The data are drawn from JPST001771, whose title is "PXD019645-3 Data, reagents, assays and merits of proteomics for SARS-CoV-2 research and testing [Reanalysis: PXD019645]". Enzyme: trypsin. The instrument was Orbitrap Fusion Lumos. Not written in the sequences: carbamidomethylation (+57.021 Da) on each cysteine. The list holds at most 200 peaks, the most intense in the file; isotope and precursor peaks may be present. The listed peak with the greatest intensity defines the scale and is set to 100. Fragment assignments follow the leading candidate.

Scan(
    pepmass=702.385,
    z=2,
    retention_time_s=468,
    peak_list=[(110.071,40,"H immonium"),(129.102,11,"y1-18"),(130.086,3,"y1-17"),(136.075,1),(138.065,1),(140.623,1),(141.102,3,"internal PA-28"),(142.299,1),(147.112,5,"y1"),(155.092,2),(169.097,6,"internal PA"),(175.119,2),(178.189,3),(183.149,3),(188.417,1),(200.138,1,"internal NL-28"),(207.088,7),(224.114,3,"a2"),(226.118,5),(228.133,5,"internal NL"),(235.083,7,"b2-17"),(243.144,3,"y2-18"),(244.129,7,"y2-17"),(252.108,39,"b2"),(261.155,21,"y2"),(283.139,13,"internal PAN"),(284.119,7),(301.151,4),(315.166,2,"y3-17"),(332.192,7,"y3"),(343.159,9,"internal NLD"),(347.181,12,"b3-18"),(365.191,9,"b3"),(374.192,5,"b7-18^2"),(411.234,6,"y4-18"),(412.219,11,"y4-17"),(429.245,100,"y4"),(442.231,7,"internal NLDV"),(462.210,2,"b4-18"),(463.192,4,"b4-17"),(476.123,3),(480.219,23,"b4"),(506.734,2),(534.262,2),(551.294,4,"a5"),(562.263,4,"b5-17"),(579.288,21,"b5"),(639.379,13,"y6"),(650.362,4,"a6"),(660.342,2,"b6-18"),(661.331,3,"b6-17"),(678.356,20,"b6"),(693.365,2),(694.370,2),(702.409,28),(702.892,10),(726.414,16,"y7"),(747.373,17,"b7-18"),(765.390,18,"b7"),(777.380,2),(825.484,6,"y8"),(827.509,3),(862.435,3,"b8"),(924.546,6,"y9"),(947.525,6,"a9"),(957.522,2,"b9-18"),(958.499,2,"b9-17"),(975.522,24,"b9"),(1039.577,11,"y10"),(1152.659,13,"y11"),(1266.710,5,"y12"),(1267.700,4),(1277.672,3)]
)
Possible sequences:
#1 HNLDVVSPIPANK	0.99
PTMs: none | Share of listed intensity explained: 85% | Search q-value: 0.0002 | Measured neutral mass: 1402.755 Da | Order not shown by the fragments: none